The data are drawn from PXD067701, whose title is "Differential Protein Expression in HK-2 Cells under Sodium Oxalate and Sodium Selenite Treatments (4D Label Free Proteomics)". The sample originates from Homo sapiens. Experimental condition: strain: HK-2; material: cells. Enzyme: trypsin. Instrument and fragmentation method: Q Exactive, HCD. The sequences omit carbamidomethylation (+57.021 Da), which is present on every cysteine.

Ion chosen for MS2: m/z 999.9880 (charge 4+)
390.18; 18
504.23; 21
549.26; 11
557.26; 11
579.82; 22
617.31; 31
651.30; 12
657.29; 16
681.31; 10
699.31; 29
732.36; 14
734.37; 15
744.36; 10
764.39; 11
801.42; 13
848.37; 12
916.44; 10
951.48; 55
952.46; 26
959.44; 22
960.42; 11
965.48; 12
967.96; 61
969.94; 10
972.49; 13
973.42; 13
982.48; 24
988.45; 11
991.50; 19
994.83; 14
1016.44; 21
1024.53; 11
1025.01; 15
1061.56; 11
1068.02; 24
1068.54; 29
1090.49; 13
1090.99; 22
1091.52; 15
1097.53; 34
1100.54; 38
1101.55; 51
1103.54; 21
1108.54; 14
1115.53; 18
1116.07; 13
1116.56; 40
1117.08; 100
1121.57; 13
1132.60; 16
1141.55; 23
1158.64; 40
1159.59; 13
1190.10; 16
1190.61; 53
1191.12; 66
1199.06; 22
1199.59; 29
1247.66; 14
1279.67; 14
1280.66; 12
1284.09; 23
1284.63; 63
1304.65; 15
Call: THSDSK(carb)PYGPMSVGLDFSLPGMEHVYGIPEHADNLR (0.35)
Measured neutral mass: 3995.923 Da
Annotation:
| m/z | ion |
|---|---|
| 557.26 | b10++ |
| 657.29 | b12-H2O++ |
| 699.31 | b6 |
| 951.48 | y8 |
| 959.44 | b8 |
| 967.96 | y17++ |
| 988.45 | a9 |
| 1016.44 | b9 |
| 1068.02 | y19++ |
| 1091.52 | b30+++ |
| 1103.54 | y10-H2O |
| 1121.57 | y10 |
| 1141.55 | y20++ |
| 1199.06 | y21++ |
| 1284.63 | y11 |